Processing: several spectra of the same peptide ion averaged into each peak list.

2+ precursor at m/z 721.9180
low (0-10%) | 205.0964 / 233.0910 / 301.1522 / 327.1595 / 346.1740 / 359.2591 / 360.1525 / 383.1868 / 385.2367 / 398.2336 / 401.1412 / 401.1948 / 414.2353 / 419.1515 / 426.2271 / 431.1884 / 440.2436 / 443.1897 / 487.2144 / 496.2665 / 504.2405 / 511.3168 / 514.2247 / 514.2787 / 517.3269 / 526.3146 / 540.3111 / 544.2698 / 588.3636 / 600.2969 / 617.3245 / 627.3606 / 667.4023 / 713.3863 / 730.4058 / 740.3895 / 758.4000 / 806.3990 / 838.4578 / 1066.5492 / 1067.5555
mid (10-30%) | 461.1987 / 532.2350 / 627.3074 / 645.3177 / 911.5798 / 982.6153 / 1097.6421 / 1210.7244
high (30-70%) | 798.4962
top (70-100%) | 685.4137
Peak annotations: 359.2591: y3, 517.3269: y5, 588.3636: y6, 685.4137: y7, 798.4962: y8, 911.5798: y9, 982.6153: y10, 1097.6421: y11, 1210.7244: y12, 233.0910: b2, 346.1740: b3, 461.1987: b4, 532.2350: b5, 645.3177: b6, 758.4000: b7, 667.4023: y7-H2O, 443.1897: b4-H2O, 514.2247: b5-H2O, 627.3074: b6-H2O, 740.3895: b7-H2O, 1066.5492: b11-H2O, 205.0964: a2, 504.2405: a5, 617.3245: a6, 730.4058: a7, 327.1595: internal PASA, 360.1525: internal MLD, 426.2271: internal PASAV, 431.1884: internal MLDA, 1067.5555: b11-H2O isotope
Match: TMLDALIPASAVLK
Reliability: very high, 99%
Could also be: n/a
Modified residues: none | Calculated monoisotopic mass: 1441.8214 Da | Matched intensity: 87% | Bond coverage: 9 of 13

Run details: Organism(s): Zea mays. These are CID spectra.